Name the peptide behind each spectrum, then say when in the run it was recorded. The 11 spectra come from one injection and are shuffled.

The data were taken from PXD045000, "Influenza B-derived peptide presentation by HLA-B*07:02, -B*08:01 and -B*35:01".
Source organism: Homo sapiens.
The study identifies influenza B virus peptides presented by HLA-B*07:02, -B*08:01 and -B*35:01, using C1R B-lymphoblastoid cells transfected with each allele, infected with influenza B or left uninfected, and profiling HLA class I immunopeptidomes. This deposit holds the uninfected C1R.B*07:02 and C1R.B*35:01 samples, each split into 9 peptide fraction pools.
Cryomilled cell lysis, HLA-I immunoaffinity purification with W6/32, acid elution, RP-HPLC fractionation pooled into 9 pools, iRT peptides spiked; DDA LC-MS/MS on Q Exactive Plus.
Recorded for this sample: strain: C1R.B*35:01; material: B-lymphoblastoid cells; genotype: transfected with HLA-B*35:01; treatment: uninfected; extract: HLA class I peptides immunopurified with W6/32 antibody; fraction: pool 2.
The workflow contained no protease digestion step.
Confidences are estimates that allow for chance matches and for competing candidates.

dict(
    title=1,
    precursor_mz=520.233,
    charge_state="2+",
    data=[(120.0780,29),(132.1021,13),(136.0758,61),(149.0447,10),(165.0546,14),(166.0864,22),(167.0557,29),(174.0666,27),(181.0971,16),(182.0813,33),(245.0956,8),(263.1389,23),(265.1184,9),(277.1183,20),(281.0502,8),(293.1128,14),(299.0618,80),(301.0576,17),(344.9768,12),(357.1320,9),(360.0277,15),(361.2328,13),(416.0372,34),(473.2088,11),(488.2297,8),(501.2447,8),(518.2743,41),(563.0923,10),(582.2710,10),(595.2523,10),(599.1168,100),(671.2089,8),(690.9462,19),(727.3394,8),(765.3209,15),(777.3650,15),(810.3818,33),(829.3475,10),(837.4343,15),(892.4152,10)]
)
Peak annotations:
mz,ion
166.0864,y1
595.2523,y4
892.4152,y7
245.0956,b2
582.2710,b5
277.1183,y2-H2O
777.3650,y6-H2O
181.0971,b2-CH4SO
518.2743,b5-CH4SO
810.3818,b7-CH4SO
488.2297,precursor-CH4SO++
501.2447,TVHY internal
727.3394,PTVHYE internal
136.0758,imm. Y
Candidate: M(ox)PTVHYEF (prob. 0.99)
Recorded at 43.0 min

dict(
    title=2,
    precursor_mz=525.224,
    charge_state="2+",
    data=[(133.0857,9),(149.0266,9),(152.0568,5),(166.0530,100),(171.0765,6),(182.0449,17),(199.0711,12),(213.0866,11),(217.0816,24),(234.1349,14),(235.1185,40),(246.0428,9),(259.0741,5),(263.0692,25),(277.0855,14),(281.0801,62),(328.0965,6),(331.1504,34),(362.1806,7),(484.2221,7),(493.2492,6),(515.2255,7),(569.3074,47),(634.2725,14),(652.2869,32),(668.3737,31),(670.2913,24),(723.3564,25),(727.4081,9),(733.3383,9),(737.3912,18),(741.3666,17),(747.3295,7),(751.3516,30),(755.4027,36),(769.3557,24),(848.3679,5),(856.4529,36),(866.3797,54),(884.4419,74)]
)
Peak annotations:
mz,ion
166.0530,y1
281.0801,y2
235.1185,b2
670.2913,b6
769.3557,b7
217.0816,y2-CH4SO
263.0692,y2-H2O
331.1504,b3-H2O
652.2869,b6-H2O
751.3516,b7-H2O
866.3797,b8-H2O
741.3666,a7
Candidate: HPNYGTVDM(ox) (prob. 0.99)
Recorded at 24.2 min

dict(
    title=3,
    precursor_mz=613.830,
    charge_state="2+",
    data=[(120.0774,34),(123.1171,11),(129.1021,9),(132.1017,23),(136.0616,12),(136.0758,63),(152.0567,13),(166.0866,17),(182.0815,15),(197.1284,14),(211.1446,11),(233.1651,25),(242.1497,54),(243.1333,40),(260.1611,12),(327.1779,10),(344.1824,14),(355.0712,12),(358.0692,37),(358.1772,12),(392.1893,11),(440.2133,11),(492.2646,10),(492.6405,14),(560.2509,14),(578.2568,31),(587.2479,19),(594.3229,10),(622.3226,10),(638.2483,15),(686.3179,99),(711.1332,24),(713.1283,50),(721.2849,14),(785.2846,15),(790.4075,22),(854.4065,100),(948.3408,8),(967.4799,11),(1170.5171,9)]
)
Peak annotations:
mz,ion
132.1017,y1
260.1611,y2
358.1772,b3
587.2479,b6
686.3179,b7
854.4065,b9
967.4799,b10
242.1497,y2-H2O
243.1333,y2-NH3
622.3226,b7-CH4SO
790.4075,b9-CH4SO
440.2133,PIGGD internal
Candidate: M(ox)PIGGDVPALQL (prob. 0.99)
Recorded at 68.6 min

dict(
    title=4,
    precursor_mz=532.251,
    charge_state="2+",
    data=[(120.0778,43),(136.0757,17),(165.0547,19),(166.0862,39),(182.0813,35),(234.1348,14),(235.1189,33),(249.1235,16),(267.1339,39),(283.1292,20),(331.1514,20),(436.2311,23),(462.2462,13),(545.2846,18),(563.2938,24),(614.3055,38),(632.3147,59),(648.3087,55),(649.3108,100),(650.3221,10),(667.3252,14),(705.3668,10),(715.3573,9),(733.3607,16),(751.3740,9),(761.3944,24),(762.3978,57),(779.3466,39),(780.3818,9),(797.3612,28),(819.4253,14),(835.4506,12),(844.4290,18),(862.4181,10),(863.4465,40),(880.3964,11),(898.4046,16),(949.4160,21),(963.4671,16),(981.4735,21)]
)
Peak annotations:
mz,ion
166.0862,y1
267.1339,y2
235.1189,b2
462.2462,b4
563.2938,b5
650.3221,b6
797.3612,b7
898.4046,b8
249.1235,y2-H2O
331.1514,b3-H2O
545.2846,b5-H2O
632.3147,b6-H2O
733.3607,b7-CH4SO
779.3466,b7-H2O
880.3964,b8-H2O
Candidate: HPNLTSM(ox)TF (prob. 0.99)
Recorded at 36.5 min

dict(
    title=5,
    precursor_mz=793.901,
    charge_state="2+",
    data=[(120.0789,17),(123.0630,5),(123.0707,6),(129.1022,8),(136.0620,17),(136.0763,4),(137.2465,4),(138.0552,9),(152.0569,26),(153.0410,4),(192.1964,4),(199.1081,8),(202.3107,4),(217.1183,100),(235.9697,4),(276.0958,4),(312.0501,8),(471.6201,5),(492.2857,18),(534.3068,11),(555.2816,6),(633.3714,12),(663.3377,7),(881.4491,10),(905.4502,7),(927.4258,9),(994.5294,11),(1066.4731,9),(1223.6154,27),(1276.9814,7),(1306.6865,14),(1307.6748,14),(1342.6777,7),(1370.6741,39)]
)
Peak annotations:
mz,ion
217.1183,y2
534.3068,b5
633.3714,b6
881.4491,b8
994.5294,b9
555.2816,b10++
1223.6154,b11
1370.6741,b12
199.1081,y2-H2O
1342.6777,a12
120.0789,imm. F
Candidate: LPSHVVTM(ox)LDNFPT (prob. 0.99)
Recorded at 54.4 min

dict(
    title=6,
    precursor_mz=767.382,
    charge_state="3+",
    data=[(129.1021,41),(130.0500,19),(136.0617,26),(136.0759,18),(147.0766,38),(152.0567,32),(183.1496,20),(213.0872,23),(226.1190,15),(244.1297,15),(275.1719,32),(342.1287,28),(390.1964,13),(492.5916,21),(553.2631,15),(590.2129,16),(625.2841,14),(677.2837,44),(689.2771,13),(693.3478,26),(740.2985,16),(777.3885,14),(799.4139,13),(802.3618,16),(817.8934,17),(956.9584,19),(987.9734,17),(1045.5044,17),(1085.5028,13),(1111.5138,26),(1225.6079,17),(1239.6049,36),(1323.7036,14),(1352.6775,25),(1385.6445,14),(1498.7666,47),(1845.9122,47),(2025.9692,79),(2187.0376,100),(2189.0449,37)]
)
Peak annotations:
mz,ion
147.0766,y1
275.1719,y2
390.1964,y3
553.2631,y4
693.3478,y11++
1498.7666,y12
799.4139,y13++
1845.9122,y15
987.9734,y16++
1045.5044,y17++
2187.0376,y18
802.3618,b7
817.8934,b14++
2025.9692,b17
130.0500,y1-NH3
777.3885,y6-NH3
1085.5028,y18-NH3++
183.1496,a2
213.0872,PD internal
244.1297,DK internal
342.1287,PDE internal
590.2129,PDETM(ox) internal
689.2771,PDETM(ox)V internal
136.0759,imm. Y
Candidate: IPDETM(ox)VIGNYRTQLYDKQ (prob. 0.99)
Recorded at 49.3 min

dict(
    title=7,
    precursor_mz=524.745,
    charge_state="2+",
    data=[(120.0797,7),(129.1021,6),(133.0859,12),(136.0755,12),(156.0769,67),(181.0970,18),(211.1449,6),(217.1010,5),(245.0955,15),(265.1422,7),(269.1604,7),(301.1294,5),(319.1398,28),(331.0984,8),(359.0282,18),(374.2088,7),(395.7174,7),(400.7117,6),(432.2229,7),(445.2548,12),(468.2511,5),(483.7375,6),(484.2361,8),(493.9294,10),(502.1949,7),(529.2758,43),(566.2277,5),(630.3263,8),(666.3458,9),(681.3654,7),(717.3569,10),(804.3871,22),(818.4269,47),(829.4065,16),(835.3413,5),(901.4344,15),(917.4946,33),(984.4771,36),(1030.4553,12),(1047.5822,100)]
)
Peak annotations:
mz,ion
156.0769,y1
319.1398,y2
432.2229,y3
529.2758,y4
265.1422,y4++
630.3263,y5
717.3569,y6
804.3871,y7
901.4344,y8
245.0955,b2
301.1294,y2-H2O
181.0970,b2-CH4SO
502.1949,b5-H2O
666.3458,b7-CH4SO
829.4065,b8-CH4SO
217.1010,a2
374.2088,PLY internal
136.0755,imm. Y
Candidate: M(ox)PSSTPLYH (prob. 0.99)
Recorded at 28.7 min

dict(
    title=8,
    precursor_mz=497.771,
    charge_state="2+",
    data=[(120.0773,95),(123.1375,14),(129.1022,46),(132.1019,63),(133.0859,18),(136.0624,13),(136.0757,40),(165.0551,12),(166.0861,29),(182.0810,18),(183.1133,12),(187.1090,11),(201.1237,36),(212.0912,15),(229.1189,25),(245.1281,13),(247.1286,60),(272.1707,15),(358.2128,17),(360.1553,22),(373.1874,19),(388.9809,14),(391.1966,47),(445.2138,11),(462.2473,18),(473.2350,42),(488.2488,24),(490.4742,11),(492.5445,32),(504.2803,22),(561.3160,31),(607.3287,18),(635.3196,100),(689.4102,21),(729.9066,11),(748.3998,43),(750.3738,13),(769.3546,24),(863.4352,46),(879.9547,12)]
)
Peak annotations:
mz,ion
132.1019,y1
247.1286,y2
391.1966,b3
488.2488,b4
635.3196,b5
748.3998,b6
863.4352,b7
229.1189,y2-H2O
373.1874,b3-H2O
358.2128,PFL internal
360.1553,FDP internal
Candidate: KFDPFLDL (prob. 0.99)
Recorded at 69.4 min

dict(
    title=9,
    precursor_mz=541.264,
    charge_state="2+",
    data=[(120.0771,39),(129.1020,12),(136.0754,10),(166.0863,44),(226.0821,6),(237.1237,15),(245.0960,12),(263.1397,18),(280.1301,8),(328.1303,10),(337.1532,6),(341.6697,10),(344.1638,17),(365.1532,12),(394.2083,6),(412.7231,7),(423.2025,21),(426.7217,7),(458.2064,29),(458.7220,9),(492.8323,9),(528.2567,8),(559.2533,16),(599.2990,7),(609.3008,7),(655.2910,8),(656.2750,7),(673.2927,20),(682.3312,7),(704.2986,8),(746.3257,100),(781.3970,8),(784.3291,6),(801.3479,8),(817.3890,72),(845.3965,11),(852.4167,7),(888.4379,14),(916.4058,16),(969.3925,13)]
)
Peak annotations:
mz,ion
166.0863,y1
237.1237,y2
528.2567,b4
599.2990,b5
746.3257,b6
845.3965,b7
423.2025,b7++
458.7220,b8++
682.3312,b6-CH4SO
365.1532,b6-NH3++
781.3970,b7-CH4SO
Candidate: KFDHAM(ox)VAF (prob. 0.99)
Apparently also in the isolation window: M(ox)PVNTNQNF/2 at m/z 540.75, with b2 245.0960, y2 280.1301, b3 344.1638, b4 458.2064, b5 559.2533, b6 673.2927
Recorded at 36.6 min

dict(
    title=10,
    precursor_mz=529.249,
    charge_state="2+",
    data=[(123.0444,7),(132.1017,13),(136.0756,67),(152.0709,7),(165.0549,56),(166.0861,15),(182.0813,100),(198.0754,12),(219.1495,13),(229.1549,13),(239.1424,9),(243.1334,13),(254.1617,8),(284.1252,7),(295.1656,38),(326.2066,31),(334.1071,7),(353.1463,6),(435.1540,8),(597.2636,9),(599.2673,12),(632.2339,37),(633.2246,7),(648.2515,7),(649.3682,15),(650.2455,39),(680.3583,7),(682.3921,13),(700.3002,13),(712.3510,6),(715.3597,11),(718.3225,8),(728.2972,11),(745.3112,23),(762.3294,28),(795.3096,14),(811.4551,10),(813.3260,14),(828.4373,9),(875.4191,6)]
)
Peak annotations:
mz,ion
182.0813,y1
295.1656,y2
334.1071,b3
435.1540,b4
650.2455,b6
632.2339,b6-H2O
633.2246,b6-NH3
136.0756,imm. Y
Candidate: DAM(ox)TNTLLY (prob. 0.99)
Recorded at 59.8 min

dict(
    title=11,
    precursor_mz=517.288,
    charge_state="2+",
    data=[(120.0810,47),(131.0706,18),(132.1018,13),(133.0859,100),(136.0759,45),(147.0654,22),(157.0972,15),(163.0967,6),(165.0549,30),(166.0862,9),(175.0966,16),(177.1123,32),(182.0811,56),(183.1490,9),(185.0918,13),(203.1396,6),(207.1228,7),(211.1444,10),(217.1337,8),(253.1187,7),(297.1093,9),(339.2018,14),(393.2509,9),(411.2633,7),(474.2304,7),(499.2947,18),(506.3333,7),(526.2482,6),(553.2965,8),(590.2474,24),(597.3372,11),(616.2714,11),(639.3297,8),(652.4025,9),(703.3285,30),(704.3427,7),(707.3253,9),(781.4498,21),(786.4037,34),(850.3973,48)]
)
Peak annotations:
mz,ion
182.0811,y1
253.1187,y2
211.1444,b2
411.2633,b4
652.4025,b6
781.4498,b7
393.2509,b4-H2O
506.3333,b5-H2O
183.1490,a2
136.0759,imm. Y
Candidate: LPLSIQEAY (prob. 0.99)
Recorded at 62.8 min